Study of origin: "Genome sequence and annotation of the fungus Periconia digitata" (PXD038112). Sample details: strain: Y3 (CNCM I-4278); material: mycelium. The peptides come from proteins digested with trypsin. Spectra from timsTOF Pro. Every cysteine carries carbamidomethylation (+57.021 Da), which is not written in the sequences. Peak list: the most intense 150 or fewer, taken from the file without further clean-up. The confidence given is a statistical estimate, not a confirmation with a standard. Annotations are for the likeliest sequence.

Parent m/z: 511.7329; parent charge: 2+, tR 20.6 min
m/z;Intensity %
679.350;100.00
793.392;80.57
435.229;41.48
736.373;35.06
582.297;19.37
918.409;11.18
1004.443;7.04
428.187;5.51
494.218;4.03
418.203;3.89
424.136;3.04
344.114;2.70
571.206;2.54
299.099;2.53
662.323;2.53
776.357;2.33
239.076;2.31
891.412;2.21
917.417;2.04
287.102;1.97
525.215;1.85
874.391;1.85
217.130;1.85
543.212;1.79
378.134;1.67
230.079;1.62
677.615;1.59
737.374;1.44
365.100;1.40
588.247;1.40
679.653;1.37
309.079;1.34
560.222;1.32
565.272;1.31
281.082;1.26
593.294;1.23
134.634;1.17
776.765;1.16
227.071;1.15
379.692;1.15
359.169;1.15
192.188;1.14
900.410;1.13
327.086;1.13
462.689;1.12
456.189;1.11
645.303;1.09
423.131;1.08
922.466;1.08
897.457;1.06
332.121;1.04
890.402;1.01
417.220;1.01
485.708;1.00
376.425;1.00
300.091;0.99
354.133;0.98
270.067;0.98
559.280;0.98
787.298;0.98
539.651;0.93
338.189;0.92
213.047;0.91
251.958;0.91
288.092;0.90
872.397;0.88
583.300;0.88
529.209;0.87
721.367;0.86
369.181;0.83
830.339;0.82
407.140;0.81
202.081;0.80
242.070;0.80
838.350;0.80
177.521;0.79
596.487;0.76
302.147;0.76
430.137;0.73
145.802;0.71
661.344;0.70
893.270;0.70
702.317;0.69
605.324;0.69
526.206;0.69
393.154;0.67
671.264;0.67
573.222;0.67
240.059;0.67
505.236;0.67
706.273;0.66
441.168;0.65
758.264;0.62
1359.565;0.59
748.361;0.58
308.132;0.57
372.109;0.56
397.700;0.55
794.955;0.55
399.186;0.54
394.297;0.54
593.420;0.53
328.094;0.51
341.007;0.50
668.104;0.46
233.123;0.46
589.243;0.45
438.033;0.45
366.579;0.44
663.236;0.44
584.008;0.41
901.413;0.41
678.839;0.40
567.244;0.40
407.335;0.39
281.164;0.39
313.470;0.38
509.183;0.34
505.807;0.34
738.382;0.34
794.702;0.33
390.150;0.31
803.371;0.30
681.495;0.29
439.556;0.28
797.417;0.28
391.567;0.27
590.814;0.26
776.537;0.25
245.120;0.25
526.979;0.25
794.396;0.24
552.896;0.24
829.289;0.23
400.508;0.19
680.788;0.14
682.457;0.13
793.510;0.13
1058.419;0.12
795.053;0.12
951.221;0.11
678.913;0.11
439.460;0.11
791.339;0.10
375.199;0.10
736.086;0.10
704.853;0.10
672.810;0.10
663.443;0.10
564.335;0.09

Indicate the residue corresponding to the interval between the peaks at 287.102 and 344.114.
The gap comes to 57.012. The residue that fits is glycine (G), residue mass 57.021.

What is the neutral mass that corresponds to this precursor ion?
(m/z − 1.00728) × 2 = 1021.451 Da.

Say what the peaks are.
435.229 (y3 +PYR), 582.297 (y4 +F), 679.350 (y5 +P), 736.373 (y6 +G), 793.392 (y7 +G), 230.079 (b2 +DN), 287.102 (b3 +G), 344.114 (b4 +G), 441.168 (b5 +P), 588.247 (b6 +F), 417.220 (y3-H2O), 418.203 (y3-NH3), 565.272 (y4-NH3), 662.323 (y5-NH3), 776.357 (y7-NH3), 890.402 (y8-NH3), 213.047 (b2-NH3), 270.067 (b3-NH3), 327.086 (b4-NH3), 424.136 (b5-NH3), 571.206 (b6-NH3), 830.339 (b8-H2O), 202.081 (a2), 302.147 (int. GPF), 359.169 (int. GGPF), 505.236 (int. PFPY), 583.300 (y4 isotope), 737.374 (y6 isotope), 738.382 (y6 2nd isotope), 794.396 (y7 isotope)

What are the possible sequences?
DNGGPFPYR
Confidence: 0.99
Other contenders: none in contention

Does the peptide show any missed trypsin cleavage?
Missed sites: 0.

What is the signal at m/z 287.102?
The signal at m/z 287.102 corresponds to b3, namely the first 3 residues (DNG), charge 1+.